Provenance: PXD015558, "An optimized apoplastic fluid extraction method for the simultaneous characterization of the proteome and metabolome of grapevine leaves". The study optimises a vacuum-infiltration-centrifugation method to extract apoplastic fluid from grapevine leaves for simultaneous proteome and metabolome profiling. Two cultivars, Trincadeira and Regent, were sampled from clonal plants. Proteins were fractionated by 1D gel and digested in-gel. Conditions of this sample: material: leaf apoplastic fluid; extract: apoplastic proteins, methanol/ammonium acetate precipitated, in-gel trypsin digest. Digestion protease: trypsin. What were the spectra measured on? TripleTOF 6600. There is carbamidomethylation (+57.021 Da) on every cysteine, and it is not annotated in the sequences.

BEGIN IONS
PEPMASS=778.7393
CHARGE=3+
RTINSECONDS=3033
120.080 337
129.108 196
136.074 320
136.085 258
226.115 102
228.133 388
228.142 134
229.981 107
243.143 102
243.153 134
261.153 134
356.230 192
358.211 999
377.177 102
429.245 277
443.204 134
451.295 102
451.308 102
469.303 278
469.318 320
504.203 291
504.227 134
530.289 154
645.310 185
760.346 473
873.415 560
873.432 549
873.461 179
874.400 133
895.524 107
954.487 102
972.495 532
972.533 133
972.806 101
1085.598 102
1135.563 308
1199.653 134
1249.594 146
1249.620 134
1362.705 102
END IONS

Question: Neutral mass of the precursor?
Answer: 2333.196 Da, the result of (m/z minus 1.00728) times 3.

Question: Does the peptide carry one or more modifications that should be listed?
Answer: No.

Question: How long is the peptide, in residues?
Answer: 21 amino acid residues.

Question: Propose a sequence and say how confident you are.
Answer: INKLPSGFDINYVLDDTAPNK
Reliability: 0.99

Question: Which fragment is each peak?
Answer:
| m/z | ion |
|---|---|
| 120.08 | imm. F |
| 136.07 | imm. Y |
| 228.13 | b2 |
| 243.14 | y2-H2O |
| 261.15 | y2 |
| 356.23 | b3 |
| 358.21 | y3 |
| 377.18 | internal NYV |
| 429.25 | y4 |
| 451.31 | b4-H2O |
| 469.32 | b4 |
| 504.20 | internal PSGFD |
| 530.29 | y5 |
| 645.31 | y6 |
| 760.35 | y7 |
| 873.43 | y8 |
| 954.49 | b9-H2O |
| 972.50 | y9 |
| 972.53 | b9 |
| 1085.60 | b10 |
| 1135.56 | y10 |
| 1199.65 | b11 |
| 1249.59 | y11 |
| 1362.71 | b12 |

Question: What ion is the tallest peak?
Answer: Peak m/z 358.211 -> y3: the last 3 residues (PNK), charge 1+.

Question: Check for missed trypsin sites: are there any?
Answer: Total missed: 1 (after K3).

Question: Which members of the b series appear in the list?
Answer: b2, b3, b4, b9, b10, b11 and b12.